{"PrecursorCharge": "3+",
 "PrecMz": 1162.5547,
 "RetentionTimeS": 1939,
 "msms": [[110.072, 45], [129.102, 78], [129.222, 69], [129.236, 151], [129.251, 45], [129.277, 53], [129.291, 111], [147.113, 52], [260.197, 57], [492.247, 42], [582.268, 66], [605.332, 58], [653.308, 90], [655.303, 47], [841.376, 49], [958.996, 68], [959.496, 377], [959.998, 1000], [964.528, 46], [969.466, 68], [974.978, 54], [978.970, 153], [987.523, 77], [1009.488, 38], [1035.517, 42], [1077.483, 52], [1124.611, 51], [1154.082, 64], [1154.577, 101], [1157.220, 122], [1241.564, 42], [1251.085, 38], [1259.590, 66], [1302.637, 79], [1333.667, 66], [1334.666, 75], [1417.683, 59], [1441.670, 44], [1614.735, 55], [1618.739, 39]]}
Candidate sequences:
  MALEHAGMKPEDIDYVNTHGTSTPLGDICEIK | fairly high
Monoisotopic mass: 3484.6313 Da | Error: +3.2 ppm | Share of listed intensity explained: 22%
Peak assignments: 110.072 immonium H | 129.102 y1-H2O | 147.113 y1 | 260.197 y2 | 492.247 y4 | 582.268 b5 | 605.332 y5 | 653.308 b6 | 841.376 b8 | 969.466 b9 | 987.523 y9 | 1241.564 b23-NH3(2+) | 1333.667 y13 | 1334.666 y13 M+1

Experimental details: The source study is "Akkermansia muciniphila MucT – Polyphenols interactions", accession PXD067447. The analysed material came from Akkermansia muciniphila ATCC BAA-835. Experimental condition: strain: MucT (ATCC BAA-835); material: cells; medium: basal medium; treatment: vehicle control; time: 12 h. The digest was prepared with trypsin. The instrument in this experiment was Orbitrap Exploris 480; ions were fragmented by HCD.